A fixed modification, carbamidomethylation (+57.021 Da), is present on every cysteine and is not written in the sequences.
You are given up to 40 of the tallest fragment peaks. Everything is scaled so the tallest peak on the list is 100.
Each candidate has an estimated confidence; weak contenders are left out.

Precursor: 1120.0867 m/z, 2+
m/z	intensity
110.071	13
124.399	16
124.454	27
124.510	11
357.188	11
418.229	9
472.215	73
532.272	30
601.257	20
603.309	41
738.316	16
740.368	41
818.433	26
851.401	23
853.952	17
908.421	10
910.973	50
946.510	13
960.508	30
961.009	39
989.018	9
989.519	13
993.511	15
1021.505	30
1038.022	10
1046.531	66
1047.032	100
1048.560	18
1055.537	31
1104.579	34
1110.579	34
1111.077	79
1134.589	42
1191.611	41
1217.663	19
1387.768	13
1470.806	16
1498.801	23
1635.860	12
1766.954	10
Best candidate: RAEDEHLGILGPPIHANVGDK as its M+1 isotope
Estimated probability: 99%
Modified residues: none
Elemental formula: C97H156N30O31
Calculated mass: 2237.1553 Da
Share of listed intensity explained: 90%
Bond coverage: 16 of 20
Organism: Mus musculus
Residues whose order the peaks leave open: R1-E3, P12-I14
Annotation:
b20²⁺ iso1	1047.032
parent-NH3²⁺	1111.077
b4	472.215
b20²⁺	1046.531
b17²⁺	910.973
b10	1134.589
y6	603.309
y7	740.368
b11	1191.611
b18²⁺ iso1	961.009
y11	1104.579
parent-H2O²⁺	1110.579
b9	1021.505
y5	532.272
b18²⁺	960.508
b15²⁺	818.433
b7	851.401
b14	1498.801
b5	601.257
y12	1217.663
b16²⁺	853.952
b6	738.316
a14	1470.806
a9	993.511
b19²⁺ iso1	989.519
immonium H	110.071
y14	1387.768
b15	1635.860
b3	357.188
b8	908.421
y17	1766.954
b20-NH3²⁺	1038.022
y4	418.229
b19²⁺	989.018

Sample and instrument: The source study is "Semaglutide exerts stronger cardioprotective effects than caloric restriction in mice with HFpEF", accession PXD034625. The sample material stems from Mus musculus. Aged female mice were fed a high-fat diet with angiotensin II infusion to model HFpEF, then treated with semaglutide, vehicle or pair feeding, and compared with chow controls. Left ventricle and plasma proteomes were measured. Sample conditions: material: blood plasma. Enzymatic digestion was performed using trypsin. The technique used to fragment the peptides was HCD.